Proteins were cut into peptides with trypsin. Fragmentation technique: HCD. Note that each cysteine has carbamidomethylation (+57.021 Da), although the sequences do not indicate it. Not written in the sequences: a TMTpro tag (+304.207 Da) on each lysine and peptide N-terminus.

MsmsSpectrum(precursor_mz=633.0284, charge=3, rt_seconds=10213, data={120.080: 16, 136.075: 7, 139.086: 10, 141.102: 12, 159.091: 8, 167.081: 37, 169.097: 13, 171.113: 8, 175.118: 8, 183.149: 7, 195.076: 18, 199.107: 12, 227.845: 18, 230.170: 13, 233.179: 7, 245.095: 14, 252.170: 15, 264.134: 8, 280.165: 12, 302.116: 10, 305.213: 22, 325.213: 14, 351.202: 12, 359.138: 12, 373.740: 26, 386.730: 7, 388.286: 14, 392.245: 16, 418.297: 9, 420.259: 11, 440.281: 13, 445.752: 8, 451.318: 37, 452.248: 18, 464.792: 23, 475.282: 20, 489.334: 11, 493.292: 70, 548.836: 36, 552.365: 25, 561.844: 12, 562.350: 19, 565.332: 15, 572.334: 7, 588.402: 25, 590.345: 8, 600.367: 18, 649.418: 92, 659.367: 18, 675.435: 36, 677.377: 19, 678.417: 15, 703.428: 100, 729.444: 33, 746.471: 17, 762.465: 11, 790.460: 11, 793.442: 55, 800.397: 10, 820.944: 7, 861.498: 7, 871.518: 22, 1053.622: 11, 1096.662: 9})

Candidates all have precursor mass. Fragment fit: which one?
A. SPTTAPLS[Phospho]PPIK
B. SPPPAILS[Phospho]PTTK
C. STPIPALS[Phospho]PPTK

C, namely STPIPALS[Phospho]PPTK.

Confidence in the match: high, 99%
What each peak is:
141.102 internal-PA-CO
169.097 internal-PA
171.113 internal-TP-CO
199.107 internal-TP
305.213 intact tag
325.213 y(3)^2
373.740 y(4)^2
392.245 b(1)
451.318 y(1)
464.792 y(6)-H3PO4^2
475.282 b(2)-H2O
493.292 b(2)
548.836 y(8)-H3PO4^2
552.365 y(2)
562.350 a(3)
572.334 b(3)-H2O
590.345 b(3)
600.367 p-H3PO4^3
649.418 y(3)
675.435 a(4)
703.428 b(4)
729.444 y(4)-NH3
746.471 y(4)
871.518 b(6)
1053.622 b(8)-H3PO4
1096.662 y(8)-H3PO4